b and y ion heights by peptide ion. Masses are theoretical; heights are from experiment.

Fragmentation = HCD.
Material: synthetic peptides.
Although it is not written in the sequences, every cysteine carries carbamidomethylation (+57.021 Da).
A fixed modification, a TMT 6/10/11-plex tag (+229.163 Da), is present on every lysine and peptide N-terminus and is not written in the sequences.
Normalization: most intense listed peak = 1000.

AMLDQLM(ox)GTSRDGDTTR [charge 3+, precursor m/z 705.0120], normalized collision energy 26
175.1190/467 [y1]
276.1666/67 [y2]
301.2073/222 [b1]
377.2143/911 [y3]
410.6990/67 [y7^2+]
432.2478/267 [b2]
454.2150/111 [y8^2+]
504.7389/22 [y9^2+]
533.2496/133 [y10^2+]
545.3318/267 [b3]
549.2627/400 [y5]
660.3588/1000 [b4]
664.2897/156 [y6]
727.3386/111 [y13^2+]
782.8867/44 [b12^2+]
788.4174/645 [b5]
841.3941/22 [y15^2+]
868.9109/244 [b14^2+]
901.5015/156 [b6]
906.9144/22 [y16^2+]
907.4228/44 [y8]
969.9586/44 [b16^2+]

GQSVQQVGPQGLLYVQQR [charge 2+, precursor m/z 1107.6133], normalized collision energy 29
175.1190/211 [y1]
287.1917/105 [b1]
303.1775/105 [y2]
415.2502/211 [b2]
431.2361/211 [y3]
502.2823/263 [b3]
530.3045/158 [y4]
601.3507/421 [b4]
693.3679/211 [y5]
729.4092/421 [b5]
806.4519/158 [y6]
807.4415/53 [y14^2+]
857.4678/684 [b6]
956.5363/842 [b7]
976.5574/158 [y8]
1013.5577/316 [b8]
1201.6688/263 [y10]
1238.6691/105 [b10]
1258.6902/1000 [y11]
1295.6906/53 [b11]
1357.7587/316 [y12]
1408.7745/105 [b12]
1485.8173/211 [y13]
1521.8586/105 [b13]
1613.8759/211 [y14]
1712.9442/53 [y15]
1783.9904/53 [b15]
1799.9763/53 [y16]

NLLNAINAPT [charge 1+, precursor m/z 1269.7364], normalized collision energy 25
344.2131/30 [b1]
457.2972/80 [b2]
570.3813/150 [b3]
684.4242/160 [b4]
755.4613/340 [b5]
868.5453/500 [b6]
982.5883/410 [b7]
1053.6254/1000 [b8]
1150.6782/20 [b9]

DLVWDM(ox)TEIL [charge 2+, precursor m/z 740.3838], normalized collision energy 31
132.1019/50 [y1]
245.1860/250 [y2]
345.1971/50 [b1]
458.2812/110 [b2]
557.3496/1000 [b3]
743.4290/510 [b4]
858.4559/560 [b5]
1005.4913/260 [b6]
1106.5389/60 [b7]
1235.5815/350 [b8]

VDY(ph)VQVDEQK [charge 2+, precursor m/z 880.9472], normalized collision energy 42
329.2386/390 [b1]
376.2757/410 [y1]
444.2656/1000 [b2]
504.3343/210 [y2]
633.3769/270 [y3]
687.2952/290 [b3]
748.4039/150 [y4]
786.3636/150 [b4]
847.4723/80 [y5]
914.4222/170 [b5]
975.5308/60 [y6]
1013.4906/40 [b6]
1074.5992/30 [y7]
1128.5176/80 [b7]
1257.5602/20 [b8]
1317.6289/10 [y8]

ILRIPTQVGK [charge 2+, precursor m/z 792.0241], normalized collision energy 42
343.2543/1000 [b1]
376.2757/734 [y1]
433.2972/750 [y2]
456.3383/562 [b2]
526.3449/109 [b7^2+]
532.3656/281 [y3]
564.3585/62 [y8^2+]
612.4395/734 [b3]
620.9006/62 [y9^2+]
660.4242/172 [y4]
725.5235/94 [b4]
761.4719/141 [y5]
858.5247/969 [y6]
923.6240/78 [b6]
971.6087/188 [y7]
1051.6825/94 [b7]
1207.7725/47 [b9]
1240.7938/62 [y9]

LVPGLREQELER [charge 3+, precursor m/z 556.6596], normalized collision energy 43
175.1190/1000 [y1]
304.1616/80 [y2]
343.2543/720 [b1]
417.2456/230 [y3]
433.2947/80 [b6^2+]
442.3227/820 [b2]
480.2489/10 [y7^2+]
497.8160/30 [b7^2+]
536.7909/20 [y8^2+]
546.2882/100 [y4]
561.8453/160 [b8^2+]
596.3969/400 [b4]
613.8280/270 [y10^2+]
626.3666/280 [b9^2+]
663.3622/130 [y11^2+]
674.3468/170 [y5]
682.9086/50 [b10^2+]
709.4810/70 [b5]
747.4299/90 [b11^2+]
803.3893/220 [y6]

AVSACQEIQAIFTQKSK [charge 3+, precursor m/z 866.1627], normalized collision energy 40
301.2073/540 [b1]
376.2757/370 [y1]
400.2757/380 [b2]
410.7865/40 [y3^2+]
463.3078/320 [y2]
474.8158/40 [y4^2+]
487.3078/370 [b3]
525.3396/110 [y5^2+]
558.3448/620 [b4]
598.8738/150 [y6^2+]
655.4158/100 [y7^2+]
690.9344/80 [y8^2+]
718.3755/480 [b5]
754.9637/50 [y9^2+]
811.5057/40 [y10^2+]
820.5657/220 [y3]
846.4341/370 [b6]
975.4767/1000 [b7]
1049.6719/300 [y5]
1067.5902/20 [b15^2+]
1088.5608/310 [b8]
1099.1062/10 [y15^2+]
1196.7404/420 [y6]
1216.6194/180 [b9]
1287.6565/160 [b10]
1309.8243/160 [y7]
1380.8615/160 [y8]
1400.7405/60 [b11]
1508.9200/80 [y9]
1547.8090/20 [b12]
1622.0042/30 [y10]
1751.0468/10 [y11]

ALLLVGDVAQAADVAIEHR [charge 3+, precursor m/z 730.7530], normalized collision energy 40
175.1190/200 [y1]
301.2073/90 [b1]
312.1779/320 [y2]
313.1745/50 [y5^2+]
414.2914/210 [b2]
441.2205/90 [y3]
527.3754/580 [b3]
554.3045/90 [y4]
625.3416/220 [y5]
640.4595/1000 [b4]
724.4100/310 [y6]
739.5280/260 [b5]
796.5494/80 [b6]
839.4370/200 [y7]
910.4741/270 [y8]
911.5764/860 [b7]
981.5112/280 [y9]
1010.6448/110 [b8]
1081.6819/90 [b9]
1109.5698/110 [y10]
1180.6069/110 [y11]
1209.7405/10 [b10]
1451.7238/10 [y14]

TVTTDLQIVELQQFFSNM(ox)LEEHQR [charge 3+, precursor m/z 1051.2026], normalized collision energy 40
175.1190/60 [y1]
303.1775/60 [y2]
331.2179/60 [b1]
430.2863/110 [b2]
440.2365/150 [y3]
531.3340/120 [b3]
569.2791/120 [y4]
632.3817/70 [b4]
698.3217/60 [y5]
747.4086/1000 [b5]
811.4057/60 [y6]
860.4927/320 [b6]
988.5513/710 [b7]
1101.6353/180 [b8]
1159.5160/20 [y9]
1200.7037/70 [b9]
1306.5845/20 [y10]
1329.7463/60 [b10]
1442.8303/10 [b11]
1453.6528/10 [y11]